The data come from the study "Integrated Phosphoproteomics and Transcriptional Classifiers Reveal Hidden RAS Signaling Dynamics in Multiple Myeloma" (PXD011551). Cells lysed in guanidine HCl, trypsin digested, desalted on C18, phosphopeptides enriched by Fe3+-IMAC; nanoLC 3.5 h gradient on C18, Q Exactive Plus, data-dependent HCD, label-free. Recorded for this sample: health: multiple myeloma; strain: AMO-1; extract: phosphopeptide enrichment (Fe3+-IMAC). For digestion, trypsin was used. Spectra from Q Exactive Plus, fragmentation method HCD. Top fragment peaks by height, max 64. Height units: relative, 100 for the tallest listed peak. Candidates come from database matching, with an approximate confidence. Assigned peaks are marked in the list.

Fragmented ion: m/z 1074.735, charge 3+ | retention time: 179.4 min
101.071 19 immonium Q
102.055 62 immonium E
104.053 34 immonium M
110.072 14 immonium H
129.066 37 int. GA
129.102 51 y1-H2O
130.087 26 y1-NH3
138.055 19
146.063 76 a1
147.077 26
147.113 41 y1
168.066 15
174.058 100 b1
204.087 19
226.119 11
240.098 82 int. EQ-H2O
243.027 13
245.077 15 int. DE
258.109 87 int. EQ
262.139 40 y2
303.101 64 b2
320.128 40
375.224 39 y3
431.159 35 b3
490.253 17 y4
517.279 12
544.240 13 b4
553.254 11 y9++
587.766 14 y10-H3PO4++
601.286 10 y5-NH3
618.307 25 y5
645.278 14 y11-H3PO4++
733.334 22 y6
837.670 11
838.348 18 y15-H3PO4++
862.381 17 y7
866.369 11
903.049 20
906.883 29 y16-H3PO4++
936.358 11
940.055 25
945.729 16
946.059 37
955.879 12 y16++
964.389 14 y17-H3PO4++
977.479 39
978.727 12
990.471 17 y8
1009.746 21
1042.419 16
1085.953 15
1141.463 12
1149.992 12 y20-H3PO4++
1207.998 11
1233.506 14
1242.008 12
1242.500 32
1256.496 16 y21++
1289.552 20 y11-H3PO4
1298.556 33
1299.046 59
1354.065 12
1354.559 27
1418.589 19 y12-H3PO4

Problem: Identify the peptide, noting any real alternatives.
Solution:
1. [+42.0106]-MEQLS[+79.9663]DEEIDHGAEEDS[+79.9663]DKEDQDLDK (confidence 99%)